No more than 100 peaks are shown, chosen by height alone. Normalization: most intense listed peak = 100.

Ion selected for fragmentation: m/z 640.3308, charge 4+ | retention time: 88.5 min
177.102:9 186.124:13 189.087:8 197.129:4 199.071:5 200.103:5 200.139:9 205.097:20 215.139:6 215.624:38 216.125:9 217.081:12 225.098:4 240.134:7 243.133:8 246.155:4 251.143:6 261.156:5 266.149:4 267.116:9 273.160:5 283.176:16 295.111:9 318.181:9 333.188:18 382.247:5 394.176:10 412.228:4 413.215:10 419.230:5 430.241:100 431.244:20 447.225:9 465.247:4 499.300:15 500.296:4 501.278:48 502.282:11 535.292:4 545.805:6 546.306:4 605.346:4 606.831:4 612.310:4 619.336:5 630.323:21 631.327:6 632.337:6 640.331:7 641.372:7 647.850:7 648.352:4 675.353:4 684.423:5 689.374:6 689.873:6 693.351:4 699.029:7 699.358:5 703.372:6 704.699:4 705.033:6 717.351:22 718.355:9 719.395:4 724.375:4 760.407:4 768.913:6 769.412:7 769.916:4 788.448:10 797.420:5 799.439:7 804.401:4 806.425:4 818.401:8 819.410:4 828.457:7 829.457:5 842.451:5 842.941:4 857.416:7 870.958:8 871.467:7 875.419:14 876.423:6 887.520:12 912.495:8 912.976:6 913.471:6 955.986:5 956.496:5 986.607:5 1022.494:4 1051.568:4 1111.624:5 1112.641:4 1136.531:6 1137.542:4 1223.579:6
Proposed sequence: FGIEPK(+57.02)VGLLSHSNFGTSEAPSAR
How sure: 60%
Could also be: FGIEPKVGLLSH(+57.02)SNFGTSEAPSAR (confidence 10%)
The doubt is over which residue is modified.
Observed mass: 2557.294 Da
Peak labels (best match):
177.102  a(2)
189.087  int(TS)
199.071  int(SE-H2O)
205.097  b(2)
215.139  int(IE-CO)
215.624  y(4)²⁺
216.125  y(4)²⁺ M+1
217.081  int(SE)
225.098  int(SH)
243.133  int(IE)
246.155  y(2)
251.143  y(5)²⁺
283.176  int(PK(+57.02))
318.181  b(3)
333.188  y(3)
382.247  int(PK(+57.02)V)
412.228  y(4)-H2O
413.215  y(4)-NH3
419.230  a(4)
430.241  y(4)
431.244  y(4) M+1
447.225  b(4)
501.278  y(5)
502.282  y(5) M+1
612.310  y(6)-H2O
630.323  y(6)
631.327  y(6) M+1
640.331  parent⁴⁺
703.372  b(13)-NH3²⁺
704.699  y(20)³⁺
705.033  y(20)³⁺ M+1
717.351  y(7)
718.355  y(7) M+1
768.913  b(14)²⁺
769.412  b(14)²⁺ M+1
769.916  b(14)²⁺ M+2
818.401  y(8)
819.410  y(8) M+1
828.457  b(7)
829.457  b(7) M+1
842.451  b(15)²⁺
857.416  y(9)-H2O
870.958  b(16)²⁺
875.419  y(9)
876.423  y(9) M+1
955.986  b(18)-H2O²⁺
956.496  b(18)-H2O²⁺ M+1
1022.494  y(10)
1136.531  y(11)
1137.542  y(11) M+1

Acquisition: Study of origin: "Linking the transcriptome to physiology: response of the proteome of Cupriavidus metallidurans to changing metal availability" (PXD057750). Taxon: Cupriavidus metallidurans CH34. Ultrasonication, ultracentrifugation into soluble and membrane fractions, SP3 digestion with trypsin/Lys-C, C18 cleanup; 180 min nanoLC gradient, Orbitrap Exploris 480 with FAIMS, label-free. The protein sample was treated with trypsin for digestion. Precursors were fragmented using HCD; instrument: Orbitrap Exploris 480.